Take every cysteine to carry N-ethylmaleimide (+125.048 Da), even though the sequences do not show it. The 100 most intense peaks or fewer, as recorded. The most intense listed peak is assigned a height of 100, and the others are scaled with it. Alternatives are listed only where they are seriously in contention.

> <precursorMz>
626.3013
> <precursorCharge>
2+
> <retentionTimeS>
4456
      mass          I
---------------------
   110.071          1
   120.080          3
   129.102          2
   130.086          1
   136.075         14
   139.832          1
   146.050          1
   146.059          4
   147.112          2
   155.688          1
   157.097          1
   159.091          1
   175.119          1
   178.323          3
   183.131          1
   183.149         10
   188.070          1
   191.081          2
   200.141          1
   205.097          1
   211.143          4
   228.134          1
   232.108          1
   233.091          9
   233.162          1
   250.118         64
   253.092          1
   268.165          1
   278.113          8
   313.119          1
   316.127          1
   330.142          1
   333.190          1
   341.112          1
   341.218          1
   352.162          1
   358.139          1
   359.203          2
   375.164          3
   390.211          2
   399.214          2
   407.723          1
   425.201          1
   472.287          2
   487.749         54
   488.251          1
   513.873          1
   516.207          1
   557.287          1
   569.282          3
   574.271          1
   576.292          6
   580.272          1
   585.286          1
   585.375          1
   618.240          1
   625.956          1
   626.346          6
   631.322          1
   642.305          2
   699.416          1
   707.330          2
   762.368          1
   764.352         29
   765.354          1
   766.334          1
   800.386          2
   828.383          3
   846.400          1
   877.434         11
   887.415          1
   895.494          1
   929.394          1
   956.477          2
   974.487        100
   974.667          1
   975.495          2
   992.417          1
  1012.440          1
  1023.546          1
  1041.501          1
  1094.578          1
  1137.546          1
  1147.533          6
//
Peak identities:
147.112: y(1)
333.190: y(2)
390.211: y(3)
576.292: y(4)
707.330: y(5)
764.352: y(6)
877.434: y(7)
974.487: y(8)
487.749: y(8)++
1137.546: y(9)
569.282: y(9)++
278.113: b(2)
375.164: b(3)
129.102: y(1)-H2O
130.086: y(1)-NH3
358.139: b(3)-NH3
250.118: a(2)
183.149: internal PI-CO
211.143: internal PI
268.165: internal PIG
585.286: internal PIGMW
642.305: internal PIGMWG
136.075: Imm-Y
159.091: Imm-W
488.251: y(8)++ M+1
765.354: y(6) M+1
975.495: y(8) M+1
First choice: NYPIGMWGWK
Estimated confidence: 0.99
Mods: none; Formula: C61H82N14O13S; Calculated mass: 1250.5906 Da; Share of listed intensity explained: 81%; Cleavages seen: 9 of 9; Cleavage: one end was not made by the enzyme

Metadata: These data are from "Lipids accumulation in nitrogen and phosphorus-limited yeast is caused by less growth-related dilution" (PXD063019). Species in the dataset: Yarrowia lipolytica and Rhodotorula toruloides. Protease for the digest: trypsin. Fragmentation used: HCD.